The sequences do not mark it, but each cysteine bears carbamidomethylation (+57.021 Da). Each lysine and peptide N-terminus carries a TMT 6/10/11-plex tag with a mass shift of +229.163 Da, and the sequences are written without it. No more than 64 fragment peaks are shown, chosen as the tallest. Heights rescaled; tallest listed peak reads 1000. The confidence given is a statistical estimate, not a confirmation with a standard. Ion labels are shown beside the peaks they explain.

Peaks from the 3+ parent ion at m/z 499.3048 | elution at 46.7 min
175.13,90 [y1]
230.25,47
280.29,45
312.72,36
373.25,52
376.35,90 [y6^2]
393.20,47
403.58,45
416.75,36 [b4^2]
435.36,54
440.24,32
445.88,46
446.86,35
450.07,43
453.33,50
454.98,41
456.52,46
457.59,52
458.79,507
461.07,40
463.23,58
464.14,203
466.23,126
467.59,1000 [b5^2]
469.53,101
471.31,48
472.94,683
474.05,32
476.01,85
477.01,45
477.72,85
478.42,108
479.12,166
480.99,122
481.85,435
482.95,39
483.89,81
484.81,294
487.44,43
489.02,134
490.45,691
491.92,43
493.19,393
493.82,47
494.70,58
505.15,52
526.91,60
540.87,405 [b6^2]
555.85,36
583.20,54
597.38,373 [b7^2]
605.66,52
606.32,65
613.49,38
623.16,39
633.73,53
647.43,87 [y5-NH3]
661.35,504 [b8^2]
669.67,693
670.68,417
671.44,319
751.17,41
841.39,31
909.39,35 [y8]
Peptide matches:
  KGTSTFLQR 90%
Formula: C61[13C]8H116N16[15N]2O18; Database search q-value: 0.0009; From protein: Unconventional myosin-XVI (Myo16, Q5DU14); Location: 997-1005; Species: Mus musculus; Neutral mass: 1494.893 Da; Residues the ladder does not order: G2-T3

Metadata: Source organism: Mus musculus. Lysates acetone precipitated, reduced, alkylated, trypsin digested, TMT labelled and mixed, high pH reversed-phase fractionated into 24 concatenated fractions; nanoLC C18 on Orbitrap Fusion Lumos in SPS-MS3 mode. The proteins were cleaved with trypsin. Fragmentation | CID. Fragment m/z values are accurate only to about 0.5.